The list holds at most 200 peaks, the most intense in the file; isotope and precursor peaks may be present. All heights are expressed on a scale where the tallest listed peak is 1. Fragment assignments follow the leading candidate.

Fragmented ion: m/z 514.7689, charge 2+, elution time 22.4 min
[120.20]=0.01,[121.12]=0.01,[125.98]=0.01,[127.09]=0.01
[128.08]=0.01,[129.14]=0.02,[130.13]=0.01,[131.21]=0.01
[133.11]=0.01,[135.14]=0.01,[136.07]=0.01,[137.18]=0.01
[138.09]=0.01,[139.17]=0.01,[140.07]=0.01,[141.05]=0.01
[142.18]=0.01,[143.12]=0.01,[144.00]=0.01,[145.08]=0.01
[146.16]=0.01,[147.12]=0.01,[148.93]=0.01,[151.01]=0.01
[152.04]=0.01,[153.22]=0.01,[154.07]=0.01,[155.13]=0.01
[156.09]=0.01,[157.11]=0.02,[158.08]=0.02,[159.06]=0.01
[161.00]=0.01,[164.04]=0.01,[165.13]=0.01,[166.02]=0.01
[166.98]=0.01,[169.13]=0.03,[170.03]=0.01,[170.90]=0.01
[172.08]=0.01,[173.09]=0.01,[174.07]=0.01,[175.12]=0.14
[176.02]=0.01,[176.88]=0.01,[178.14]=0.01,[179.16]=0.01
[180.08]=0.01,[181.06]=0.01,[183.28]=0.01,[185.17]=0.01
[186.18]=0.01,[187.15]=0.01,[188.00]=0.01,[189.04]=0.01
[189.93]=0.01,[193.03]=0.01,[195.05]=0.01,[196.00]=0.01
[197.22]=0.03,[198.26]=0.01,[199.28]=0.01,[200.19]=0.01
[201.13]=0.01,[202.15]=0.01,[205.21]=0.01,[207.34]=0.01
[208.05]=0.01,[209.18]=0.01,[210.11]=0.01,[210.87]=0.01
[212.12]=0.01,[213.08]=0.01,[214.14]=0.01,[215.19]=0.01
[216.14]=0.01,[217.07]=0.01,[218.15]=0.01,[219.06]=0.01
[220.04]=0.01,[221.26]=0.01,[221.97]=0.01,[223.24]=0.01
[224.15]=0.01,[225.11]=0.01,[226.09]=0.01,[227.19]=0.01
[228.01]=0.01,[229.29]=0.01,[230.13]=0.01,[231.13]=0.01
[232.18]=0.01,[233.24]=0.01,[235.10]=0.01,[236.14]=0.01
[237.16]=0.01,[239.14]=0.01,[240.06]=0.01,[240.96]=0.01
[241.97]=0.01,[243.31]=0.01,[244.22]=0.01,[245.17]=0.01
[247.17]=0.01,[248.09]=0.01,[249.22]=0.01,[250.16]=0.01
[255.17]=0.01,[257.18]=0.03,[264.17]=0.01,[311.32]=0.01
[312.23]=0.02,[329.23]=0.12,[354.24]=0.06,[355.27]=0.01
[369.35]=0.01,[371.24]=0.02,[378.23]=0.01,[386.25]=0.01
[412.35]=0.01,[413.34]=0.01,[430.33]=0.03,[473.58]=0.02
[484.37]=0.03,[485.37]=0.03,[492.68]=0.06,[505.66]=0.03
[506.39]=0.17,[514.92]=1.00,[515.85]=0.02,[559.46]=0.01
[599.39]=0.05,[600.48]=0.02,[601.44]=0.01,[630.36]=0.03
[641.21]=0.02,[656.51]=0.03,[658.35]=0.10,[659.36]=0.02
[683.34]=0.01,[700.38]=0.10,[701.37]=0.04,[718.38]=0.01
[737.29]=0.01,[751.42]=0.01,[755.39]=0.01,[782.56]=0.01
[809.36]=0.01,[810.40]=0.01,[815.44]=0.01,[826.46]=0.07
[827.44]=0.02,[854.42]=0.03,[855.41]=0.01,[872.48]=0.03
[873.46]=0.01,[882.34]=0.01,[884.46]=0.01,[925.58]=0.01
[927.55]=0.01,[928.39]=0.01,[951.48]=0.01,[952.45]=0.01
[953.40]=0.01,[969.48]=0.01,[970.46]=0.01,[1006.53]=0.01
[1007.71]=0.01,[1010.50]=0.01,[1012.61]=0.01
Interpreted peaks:
y1 +R	175.12
y3 +PV	371.24
y5 +PM	599.39
y6 +T	700.38
y7 +D	815.44
y8 +G	872.48
b2 +RG	214.14
b3 +D	329.23
b4 +T	430.33
b6 +PM	658.35
b7 +P	755.39
b8 +V	854.42
y1-H2O	157.11
y2-NH3	257.18
y3-NH3	354.24
b2-NH3	197.22
b3-H2O	311.32
b3-NH3	312.23
b7-H2O	737.29
a1	129.14
a6	630.36
precursor-H2O 2+	505.66
y3-NH3 isotope	355.27
y5 isotope	600.48
b6 isotope	659.36
y6 isotope	701.37
b8 isotope	855.41
y8 isotope	873.46
Call: RGDTPMPVR
Reliability: confident, 99%
Other possibilities: none in contention
Elemental formula: C42H73N15O13S; Theoretical neutral mass: 1027.5233 Da; Explained intensity: 35%; Backbone bonds with an ion: 7 of 8; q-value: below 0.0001; Precursor neutral mass: 1027.523 Da

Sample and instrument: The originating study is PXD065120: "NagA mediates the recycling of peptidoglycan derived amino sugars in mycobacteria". Origin (species): Mycolicibacterium smegmatis. Recorded for this sample: material: whole cells; medium: Middlebrook 7H9; time: mid-exponential phase (OD600 0.8); genotype: wild type. enzyme=trypsin. The data come from Orbitrap Fusion. Fragments were measured at unit resolution, so match them within 0.5 m/z.